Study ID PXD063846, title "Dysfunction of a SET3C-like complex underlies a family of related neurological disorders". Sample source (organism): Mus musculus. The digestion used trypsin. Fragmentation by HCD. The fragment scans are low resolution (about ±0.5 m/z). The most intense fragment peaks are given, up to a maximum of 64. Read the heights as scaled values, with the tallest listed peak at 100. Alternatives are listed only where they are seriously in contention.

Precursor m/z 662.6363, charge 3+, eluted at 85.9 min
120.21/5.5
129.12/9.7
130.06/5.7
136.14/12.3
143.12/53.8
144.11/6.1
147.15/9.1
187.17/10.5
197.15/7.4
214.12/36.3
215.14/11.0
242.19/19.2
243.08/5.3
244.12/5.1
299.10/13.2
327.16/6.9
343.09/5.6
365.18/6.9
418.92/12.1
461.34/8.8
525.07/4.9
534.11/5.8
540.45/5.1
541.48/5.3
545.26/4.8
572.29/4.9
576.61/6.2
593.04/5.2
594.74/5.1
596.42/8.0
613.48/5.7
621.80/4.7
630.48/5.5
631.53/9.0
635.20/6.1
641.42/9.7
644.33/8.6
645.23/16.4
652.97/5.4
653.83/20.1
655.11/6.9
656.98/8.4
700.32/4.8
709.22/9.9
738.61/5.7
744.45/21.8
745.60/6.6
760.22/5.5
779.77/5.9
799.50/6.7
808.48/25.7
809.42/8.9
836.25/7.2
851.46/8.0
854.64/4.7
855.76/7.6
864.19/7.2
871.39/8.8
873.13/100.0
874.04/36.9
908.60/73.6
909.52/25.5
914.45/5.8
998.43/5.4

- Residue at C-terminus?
  The residue is lysine (K).

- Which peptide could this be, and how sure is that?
  1) [+57.0215]-LAEQAERYDEMVESMK - high

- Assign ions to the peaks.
  147.15 is y(1) | 365.18 is y(3) | 644.33 is y(10)^2+ | 709.22 is y(11)^2+ | 744.45 is y(12)^2+ | 808.48 is y(13)^2+ | 873.13 is y(14)^2+ | 908.60 is y(15)^2+ | 242.19 is b(2) | 129.12 is y(1)-H2O | 143.12 is a(1) | 214.12 is a(2) | 656.98 is prec-H2O^3+ | 136.14 is imm(Y)

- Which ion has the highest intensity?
  The ion y(14)^2+ gives the peak at m/z 873.13; it corresponds to the last 14 residues (EQAERYDEMVESMK), charge 2+.

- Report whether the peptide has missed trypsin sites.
  Number missed: 1, directly after R7.

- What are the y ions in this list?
  y1, y3, y10, y11, y12, y13, y14 and y15.